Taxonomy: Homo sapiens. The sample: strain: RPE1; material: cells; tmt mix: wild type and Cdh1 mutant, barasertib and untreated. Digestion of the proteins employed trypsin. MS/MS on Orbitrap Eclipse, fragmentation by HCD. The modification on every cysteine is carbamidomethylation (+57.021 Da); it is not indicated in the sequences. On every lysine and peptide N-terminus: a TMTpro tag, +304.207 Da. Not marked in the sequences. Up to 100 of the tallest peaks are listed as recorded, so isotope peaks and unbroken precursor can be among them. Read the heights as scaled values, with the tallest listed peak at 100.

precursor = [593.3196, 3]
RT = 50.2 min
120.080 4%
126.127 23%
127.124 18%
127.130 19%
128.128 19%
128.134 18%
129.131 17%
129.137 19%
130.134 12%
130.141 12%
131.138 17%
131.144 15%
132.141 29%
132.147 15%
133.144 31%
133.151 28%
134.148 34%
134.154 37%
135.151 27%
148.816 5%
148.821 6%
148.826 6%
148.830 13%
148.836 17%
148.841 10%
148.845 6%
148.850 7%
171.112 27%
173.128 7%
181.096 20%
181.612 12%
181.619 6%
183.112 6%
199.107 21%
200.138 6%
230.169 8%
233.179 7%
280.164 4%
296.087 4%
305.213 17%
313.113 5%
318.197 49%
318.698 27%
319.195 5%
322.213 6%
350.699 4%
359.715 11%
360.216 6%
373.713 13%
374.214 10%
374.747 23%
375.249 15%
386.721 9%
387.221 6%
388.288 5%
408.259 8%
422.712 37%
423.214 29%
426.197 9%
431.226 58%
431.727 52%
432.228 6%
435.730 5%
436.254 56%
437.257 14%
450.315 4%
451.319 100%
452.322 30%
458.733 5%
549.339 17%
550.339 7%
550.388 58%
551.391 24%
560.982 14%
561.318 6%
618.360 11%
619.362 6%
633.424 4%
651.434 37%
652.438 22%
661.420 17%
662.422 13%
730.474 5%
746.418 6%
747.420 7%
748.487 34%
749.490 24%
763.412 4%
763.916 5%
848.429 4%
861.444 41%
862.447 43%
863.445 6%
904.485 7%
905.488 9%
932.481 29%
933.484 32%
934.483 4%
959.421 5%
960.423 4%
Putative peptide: MLS(ph)QDAPTVK 0.99
Elemental formula: C62[13C]14H131N14[15N]4O25PS
Monoisotopic mass: 1776.9342 Da
Matched intensity: 62%
Cleavages seen: 7 of 9
Species: Homo sapiens
Observed mass: 1776.937 Da
Assignments: 451.319 y1 | 550.388 y2 | 651.434 y3 | 748.487 y4 | 374.747 y4²⁺ | 436.254 b1 | 549.339 b2 | 959.421 b5 | 633.424 y3-H2O | 730.474 y4-H2O | 618.360 b3-H3PO4 | 746.418 b4-H3PO4 | 861.444 b5-H3PO4 | 932.481 b6-H3PO4 | 408.259 a1 | 305.213 cleaved tag | 126.127 tag reporter | 127.124 tag reporter | 127.130 tag reporter | 128.128 tag reporter | 128.134 tag reporter | 129.131 tag reporter | 129.137 tag reporter | 130.134 tag reporter | 130.141 tag reporter | 131.138 tag reporter | 131.144 tag reporter | 132.141 tag reporter | 132.147 tag reporter | 133.144 tag reporter | 133.151 tag reporter | 134.148 tag reporter | 134.154 tag reporter | 135.151 tag reporter | 375.249 y4²⁺ iso1 | 437.257 b1 iso1 | 452.322 y1 iso1 | 550.339 b2 iso1 | 551.391 y2 iso1 | 619.362 b3-H3PO4 iso1 | 652.438 y3 iso1 | 749.490 y4 iso1 | 862.447 b5-H3PO4 iso1 | 863.445 b5-H3PO4 iso2 | 933.484 b6-H3PO4 iso1 | 934.483 b6-H3PO4 iso2 | 960.423 b5 iso1